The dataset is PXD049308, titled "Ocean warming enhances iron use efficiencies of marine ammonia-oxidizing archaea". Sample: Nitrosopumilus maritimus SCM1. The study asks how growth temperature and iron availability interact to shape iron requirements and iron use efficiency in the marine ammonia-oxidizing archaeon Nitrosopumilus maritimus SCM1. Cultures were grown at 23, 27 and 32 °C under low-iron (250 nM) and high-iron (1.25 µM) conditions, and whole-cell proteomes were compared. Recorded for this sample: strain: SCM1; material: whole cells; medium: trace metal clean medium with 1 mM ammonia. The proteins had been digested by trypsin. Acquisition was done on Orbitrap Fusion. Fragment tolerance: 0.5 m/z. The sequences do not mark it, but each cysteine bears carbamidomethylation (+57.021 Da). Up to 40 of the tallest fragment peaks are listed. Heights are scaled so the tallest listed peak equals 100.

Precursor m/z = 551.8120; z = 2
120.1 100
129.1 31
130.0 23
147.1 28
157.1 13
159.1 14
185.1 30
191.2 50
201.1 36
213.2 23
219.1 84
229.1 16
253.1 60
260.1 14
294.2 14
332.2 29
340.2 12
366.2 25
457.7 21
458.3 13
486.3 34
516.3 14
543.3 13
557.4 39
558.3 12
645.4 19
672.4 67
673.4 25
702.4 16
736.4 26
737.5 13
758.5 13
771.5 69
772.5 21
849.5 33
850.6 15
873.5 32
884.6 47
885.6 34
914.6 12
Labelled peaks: 147.1 -> y1 +K, 260.1 -> y2 +L, 486.3 -> y4 +PE, 557.4 -> y5 +A, 672.4 -> y6 +D, 771.5 -> y7 +V, 884.6 -> y8 +L, 219.1 -> b2 +FA, 332.2 -> b3 +L, 129.1 -> y1-H2O, 201.1 -> b2-H2O, 191.2 -> a2, 558.3 -> y5 M+1, 673.4 -> y6 M+1, 772.5 -> y7 M+1, 885.6 -> y8 M+1
What it could be:
  FALVDAPELK: 0.99
Organism: Nitrosopumilus maritimus
Neutral mass: 1101.609 Da
Residues whose order the peaks leave open: F1-A2, P7-E8